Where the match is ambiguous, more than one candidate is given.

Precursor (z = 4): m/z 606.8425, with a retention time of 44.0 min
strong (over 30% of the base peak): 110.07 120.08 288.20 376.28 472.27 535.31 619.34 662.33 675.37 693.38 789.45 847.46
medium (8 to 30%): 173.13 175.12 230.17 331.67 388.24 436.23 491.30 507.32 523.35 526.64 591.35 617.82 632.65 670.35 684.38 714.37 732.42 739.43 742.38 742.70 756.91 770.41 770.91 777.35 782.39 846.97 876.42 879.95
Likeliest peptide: [TMT6plex]-QNFIDPLQNLHDK[TMT6plex]DLR (prob. 0.90)
Modifications: a TMT 6/10/11-plex tag on the N-terminus and a TMT 6/10/11-plex tag on K13
Theoretical neutral mass: 2423.3327 Da
Share of listed intensity explained: 42%
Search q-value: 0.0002
Species: Rattus norvegicus
Measured neutral mass: 2423.341 Da
Residues the ladder does not order: Q1-N2, P6-L7, Q8-D14
Assigned peaks: immonium F = 120.08, b2 = 472.27, y2 = 288.20, b3 = 619.34, b5 = 847.46, y11²⁺ = 789.45, immonium H = 110.07, cleaved tag = 230.17, y9²⁺ = 684.38, y12²⁺ = 846.97, y1 = 175.12, a3 = 591.35, y11³⁺ = 526.64, b4 = 732.42
Probable co-eluting peptide: [TMT6plex]-GTFASLSELHC[Carbamidomethyl]DK[TMT6plex]LHVDPENFR, 5+, precursor 606.92. Ions: b2 = 388.24, y3 = 436.23, b3 = 535.31, y5 = 662.33, b5 = 693.38, y6 = 777.35, y7 = 876.42

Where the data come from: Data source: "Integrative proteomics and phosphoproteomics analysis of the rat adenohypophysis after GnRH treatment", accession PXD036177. Sample: Rattus norvegicus. Enzymatic digestion was performed using trypsin. The peptide ions were fragmented by HCD; the mass spectrometer was Q Exactive HF.